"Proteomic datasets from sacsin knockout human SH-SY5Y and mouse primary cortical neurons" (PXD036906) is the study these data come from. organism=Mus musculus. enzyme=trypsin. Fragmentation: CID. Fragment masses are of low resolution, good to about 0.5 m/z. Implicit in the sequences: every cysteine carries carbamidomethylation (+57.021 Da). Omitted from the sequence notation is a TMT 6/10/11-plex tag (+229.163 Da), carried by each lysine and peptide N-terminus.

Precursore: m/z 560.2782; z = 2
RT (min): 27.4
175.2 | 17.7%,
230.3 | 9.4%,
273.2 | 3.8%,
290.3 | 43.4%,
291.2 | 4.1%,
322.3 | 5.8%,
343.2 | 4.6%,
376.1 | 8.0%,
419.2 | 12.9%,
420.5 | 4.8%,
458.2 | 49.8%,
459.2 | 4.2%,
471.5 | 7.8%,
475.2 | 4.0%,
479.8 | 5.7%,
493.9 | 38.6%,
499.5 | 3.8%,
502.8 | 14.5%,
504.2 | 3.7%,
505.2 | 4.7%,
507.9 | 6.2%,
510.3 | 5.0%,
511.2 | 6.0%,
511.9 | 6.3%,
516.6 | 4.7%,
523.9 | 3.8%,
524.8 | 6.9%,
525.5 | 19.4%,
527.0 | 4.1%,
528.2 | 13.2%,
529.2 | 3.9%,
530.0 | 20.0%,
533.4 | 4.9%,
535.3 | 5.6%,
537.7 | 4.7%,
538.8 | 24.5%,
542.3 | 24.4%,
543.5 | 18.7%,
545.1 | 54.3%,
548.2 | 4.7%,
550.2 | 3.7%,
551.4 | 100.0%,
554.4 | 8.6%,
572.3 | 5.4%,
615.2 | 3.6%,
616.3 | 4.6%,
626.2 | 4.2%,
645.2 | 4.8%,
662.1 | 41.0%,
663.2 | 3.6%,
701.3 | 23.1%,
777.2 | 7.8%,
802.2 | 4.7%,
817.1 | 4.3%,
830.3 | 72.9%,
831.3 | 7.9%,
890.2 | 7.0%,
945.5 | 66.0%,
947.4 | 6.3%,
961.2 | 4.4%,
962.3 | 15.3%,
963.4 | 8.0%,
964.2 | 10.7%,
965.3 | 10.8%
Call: LDNEEDR, secure, 98%
Modified residues: only the fixed ones | Chemical formula: C42[13C]4H75N12[15N]O19 | Calculated mass: 1118.5407 Da | Precursor mass error: +1.0 ppm | Matched intensity: 52% | Bonds covered: 6 of 6 | Species: Mus musculus
Fragment ions: 175.2 (y1), 273.2 (y2-NH3), 290.3 (y2), 343.2 (b1), 419.2 (y3), 458.2 (b2), 459.2 (b2 iso1), 548.2 (y4), 551.4 (prec-H2O²⁺), 554.4 (b3-H2O), 572.3 (b3), 645.2 (y5-NH3), 662.1 (y5), 663.2 (y5 iso1), 701.3 (b4), 777.2 (y6), 830.3 (b5), 831.3 (b5 iso1), 945.5 (b6)